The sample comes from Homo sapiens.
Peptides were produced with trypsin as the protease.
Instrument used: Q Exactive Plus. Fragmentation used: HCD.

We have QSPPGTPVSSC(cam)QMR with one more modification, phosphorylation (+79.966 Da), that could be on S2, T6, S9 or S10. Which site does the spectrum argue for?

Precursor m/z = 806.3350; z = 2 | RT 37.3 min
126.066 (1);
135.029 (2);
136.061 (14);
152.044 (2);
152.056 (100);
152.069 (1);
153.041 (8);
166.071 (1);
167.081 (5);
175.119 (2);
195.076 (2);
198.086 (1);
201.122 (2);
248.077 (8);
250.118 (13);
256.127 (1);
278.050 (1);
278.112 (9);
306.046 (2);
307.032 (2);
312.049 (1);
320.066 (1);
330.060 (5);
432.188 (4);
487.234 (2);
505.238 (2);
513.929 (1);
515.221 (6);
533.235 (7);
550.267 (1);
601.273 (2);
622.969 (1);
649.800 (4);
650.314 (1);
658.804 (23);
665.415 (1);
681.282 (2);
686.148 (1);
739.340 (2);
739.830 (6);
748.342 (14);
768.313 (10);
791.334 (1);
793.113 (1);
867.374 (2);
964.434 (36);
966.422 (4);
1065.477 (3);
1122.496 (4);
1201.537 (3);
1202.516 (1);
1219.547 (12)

The modified residue is S2: QS(ph)PPGTPVSSC(cam)QMR. The evidence from y9++ at 533.235, y12++ at 658.804 and y11 at 1219.547 fits S2 and not T6. Judged by y12++ at 658.804, y8 at 964.434 and y11 at 1219.547, the fit is to S2 and not to S9. The site that agrees with y12++ at 658.804, y8 at 964.434 and y11 at 1219.547 is S2 and not S10.

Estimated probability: 99%
Matched peaks:
y1 175.119
b2-H3PO4 198.086
PGT internal 256.127
b2-H2O 278.050
y9++ 533.235
b6-H3PO4 550.267
y11-H2O++ 601.273
y12-H2O++ 649.800
y12++ 658.804
y5 681.282
y6 768.313
y7 867.374
y8 964.434
y9 1065.477
y10 1122.496
y11-H2O 1201.537
y11-NH3 1202.516
y11 1219.547